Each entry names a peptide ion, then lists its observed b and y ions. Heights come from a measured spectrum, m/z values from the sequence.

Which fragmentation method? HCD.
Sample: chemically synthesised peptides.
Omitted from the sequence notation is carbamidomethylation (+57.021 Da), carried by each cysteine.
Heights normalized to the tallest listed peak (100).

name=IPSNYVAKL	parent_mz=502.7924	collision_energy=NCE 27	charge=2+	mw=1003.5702
ProductMz;height;annotation
132.102;3.0;y1+
211.144;5.0;b2+
260.197;5.0;y2+
331.234;3.0;y3+
430.302;1.0;y4+
437.245;5.0;b8++
446.250;100.0;y8++
575.282;2.0;b5+
593.366;2.0;y5+
674.351;3.0;b6+
707.409;2.0;y6+
745.388;7.0;b7+
794.441;18.0;y7+
873.483;3.0;b8+
891.493;30.0;y8+

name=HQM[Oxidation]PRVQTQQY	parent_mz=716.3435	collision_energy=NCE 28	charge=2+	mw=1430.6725
ProductMz;height;annotation
266.125;60.0;b2+
310.140;20.0;y2+
413.160;10.0;b3+
561.777;30.0;b9++
625.807;100.0;b10++
647.814;10.0;y10++
1019.527;50.0;y8+
1122.547;20.0;b9+
1166.562;60.0;y9+
1294.621;20.0;y10+

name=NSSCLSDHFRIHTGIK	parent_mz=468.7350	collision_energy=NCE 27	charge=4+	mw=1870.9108
ProductMz;height;annotation
147.113;17.0;y1+
202.082;19.0;b2+
317.218;2.0;y3+
370.217;11.0;y9+++
408.560;3.0;y10+++
418.266;3.0;y4+
437.570;64.0;y11+++
475.265;54.0;y12+++
486.293;14.0;y8++
528.609;81.0;y13+++
554.822;30.0;y9++
555.325;11.0;y5+
557.619;61.0;y14+++
586.630;45.0;y15+++
612.336;13.0;y10++
655.852;100.0;y11++
712.394;85.0;y12++
792.409;25.0;y13++

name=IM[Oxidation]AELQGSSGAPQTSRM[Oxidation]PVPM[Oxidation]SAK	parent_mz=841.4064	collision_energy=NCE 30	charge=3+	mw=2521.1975
ProductMz;height;annotation
147.113;4.0;y1+
218.150;3.0;y2+
261.127;69.0;b2+
305.182;8.0;y3+
332.164;40.0;b3+
461.206;68.0;b4+
549.270;62.0;y5+
574.291;14.0;b5+
702.349;5.0;b6+
731.363;39.0;y13++
745.391;5.0;y7+
766.882;3.0;y14++
795.392;18.0;y15++
838.908;24.0;y16++
882.424;22.0;y17++
910.935;100.0;y18++
974.964;52.0;y19++
1031.506;35.0;y20++
1096.028;14.0;y21++
1131.546;42.0;y22++
1461.719;10.0;y13+

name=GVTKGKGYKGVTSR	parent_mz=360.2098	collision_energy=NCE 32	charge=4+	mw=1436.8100
ProductMz;height;annotation
157.097;13.0;b2+
175.119;25.0;y1+
182.103;1.0;y3++
258.145;2.0;b3+
262.151;12.0;y2+
324.195;11.0;y6++
351.533;1.0;y10+++
363.199;48.0;y3+
394.231;14.0;y11+++
405.727;2.0;y7++
421.907;9.0;b13+++
427.914;56.0;y12+++
434.238;17.0;y8++
460.272;4.0;b9++
460.937;2.0;y13+++
462.267;14.0;y4+
488.782;2.0;b10++
498.285;9.0;y9++
519.289;84.0;y5+
526.796;100.0;y10++
590.844;18.0;y11++
641.367;2.0;y12++
647.383;14.0;y6+
810.447;4.0;y7+
867.468;14.0;y8+

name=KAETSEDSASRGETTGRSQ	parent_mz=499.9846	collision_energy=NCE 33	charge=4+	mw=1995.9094
ProductMz;height;annotation
147.076;3.0;y1+
200.139;4.0;b2+
234.108;3.0;y2+
274.643;6.0;y5++
323.656;1.0;b6++
325.167;2.0;y6++
329.182;10.0;b3+
381.169;2.0;b7++
390.210;1.0;y3+
412.869;1.0;y12+++
424.685;3.0;b8++
430.230;15.0;b4+
447.231;32.0;y4+
496.249;5.0;y9++
517.262;25.0;b5+
539.765;86.0;y10++
548.279;21.0;y5+
575.284;92.0;y11++
610.281;10.0;b12++
618.800;100.0;y12++
646.304;20.0;b6+
649.326;8.0;y6+
674.802;7.0;b13++
676.313;83.0;y13++
725.326;4.0;b14++
740.835;8.0;y14++
761.331;17.0;b7+
835.390;4.0;y8+
848.363;3.0;b8+

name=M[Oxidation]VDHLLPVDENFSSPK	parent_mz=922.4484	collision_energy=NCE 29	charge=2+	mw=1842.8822
ProductMz;height;annotation
147.113;3.0;y1+
244.166;28.0;y2+
247.111;3.0;b2+
331.198;9.0;y3+
362.138;4.0;b3+
418.230;6.0;y4+
461.247;1.0;b8++
499.197;21.0;b4+
565.298;4.0;y5+
612.281;38.0;b5+
679.341;6.0;y6+
713.837;2.0;b12++
725.365;56.0;b6+
741.883;8.0;y13++
799.396;4.0;y14++
808.384;12.0;y7+
921.486;3.0;b8+
1022.479;2.0;y9+
1036.513;7.0;b9+
1119.532;100.0;y10+
1165.556;2.0;b10+
1232.616;38.0;y11+
1279.599;2.0;b11+
1345.700;12.0;y12+
1426.667;2.0;b12+
1482.759;3.0;y13+
1513.699;1.0;b13+
1597.786;2.0;y14+
1600.731;2.0;b14+

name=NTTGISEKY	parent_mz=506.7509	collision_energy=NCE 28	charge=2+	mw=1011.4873
ProductMz;height;annotation
182.081;14.0;y1+
216.098;53.0;b2+
310.176;20.0;y2+
317.146;3.0;b3+
374.167;5.0;b4+
399.206;4.0;y7++
416.214;1.0;b8++
439.219;6.0;y3+
449.729;5.0;y8++
487.251;3.0;b5+
526.251;41.0;y4+
639.335;10.0;y5+
696.356;63.0;y6+
703.326;2.0;b7+
797.404;100.0;y7+
831.421;2.0;b8+
898.452;10.0;y8+

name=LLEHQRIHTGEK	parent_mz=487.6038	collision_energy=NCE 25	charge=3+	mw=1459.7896
ProductMz;height;annotation
147.113;6.0;y1+
227.175;16.0;b2+
333.177;1.0;y3+
356.218;2.0;b3+
389.222;2.0;b6++
420.738;1.0;y7++
434.225;3.0;y4+
445.764;2.0;b7++
484.767;14.0;y8++
493.277;3.0;b4+
514.293;3.0;b8++
553.297;33.0;y9++
564.817;1.0;b9++
571.283;3.0;y5+
593.328;2.0;b10++
617.818;100.0;y10++
621.336;1.0;b5+
657.849;23.0;b11++
674.360;43.0;y11++
684.367;1.0;y6+

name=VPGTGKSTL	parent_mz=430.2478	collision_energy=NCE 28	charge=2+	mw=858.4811
ProductMz;height;annotation
132.102;1.0;y1+
197.128;3.0;b2+
380.714;100.0;y8++
505.298;2.0;y5+
606.346;3.0;y6+
663.367;13.0;y7+
760.420;8.0;y8+

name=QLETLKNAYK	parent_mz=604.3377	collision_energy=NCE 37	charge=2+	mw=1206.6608
ProductMz;height;annotation
147.113;100.0;y1+
242.150;27.1;b2+
310.176;68.6;y2+
368.721;7.1;y6++
371.193;18.6;b3+
381.213;34.3;y3+
419.245;14.3;y7++
483.766;7.1;y8++
495.256;88.6;y4+
531.285;5.7;b9++
540.308;14.3;y9++
623.351;84.3;y5+
736.435;44.3;y6+
837.483;62.8;y7+
966.525;72.9;y8+
1079.609;11.4;y9+

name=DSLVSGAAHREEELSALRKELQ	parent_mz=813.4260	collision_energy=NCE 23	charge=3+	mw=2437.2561
ProductMz;height;annotation
147.076;17.0;y1+
203.066;5.0;b2+
260.160;7.0;y2+
316.150;26.0;b3+
415.219;13.0;b4+
472.780;3.0;y8++
502.251;5.0;b5+
529.322;5.0;y9++
593.843;3.0;y10++
626.799;7.0;b12++
630.309;3.0;b7+
658.364;2.0;y11++
673.399;3.0;y5+
691.321;14.0;b13++
747.863;13.0;b14++
786.483;6.0;y6+
791.379;12.0;b15++
800.936;8.0;y13++
826.897;4.0;b16++
838.405;3.0;b9+
857.520;4.0;y7+
869.466;14.0;y14++
883.439;4.0;b17++
904.984;10.0;y15++
940.503;7.0;y16++
944.552;9.0;y8+
961.490;3.0;b18++
969.014;31.0;y17++
1012.530;100.0;y18++
1025.537;6.0;b19++
1057.636;5.0;y9+
1062.064;30.0;y19++
1090.059;9.0;b20++
1118.606;4.0;y20++
1146.601;14.0;b21++
1186.679;2.0;y10+
1252.592;2.0;b12+

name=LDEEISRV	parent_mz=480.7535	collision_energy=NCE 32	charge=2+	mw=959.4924
ProductMz;height;annotation
118.086;16.0;y1+
229.118;47.0;b2+
274.187;6.0;y2+
358.161;8.0;b3+
361.219;34.0;y3+
474.303;49.0;y4+
487.203;4.0;b4+
603.346;47.0;y5+
732.389;90.0;y6+
847.416;100.0;y7+

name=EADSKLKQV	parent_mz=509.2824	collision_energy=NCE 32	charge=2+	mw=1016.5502
ProductMz;height;annotation
118.086;14.0;y1+
201.087;100.0;b2+
246.145;23.0;y2+
316.114;31.0;b3+
351.729;17.0;y6++
374.240;31.0;y3+
403.146;11.0;b4+
409.243;31.0;y7++
450.743;40.0;b8++
487.324;19.0;y4+
531.241;18.0;b5+
615.419;13.0;y5+
644.325;39.0;b6+
702.451;30.0;y6+
772.420;30.0;b7+
817.478;80.0;y7+
900.479;8.0;b8+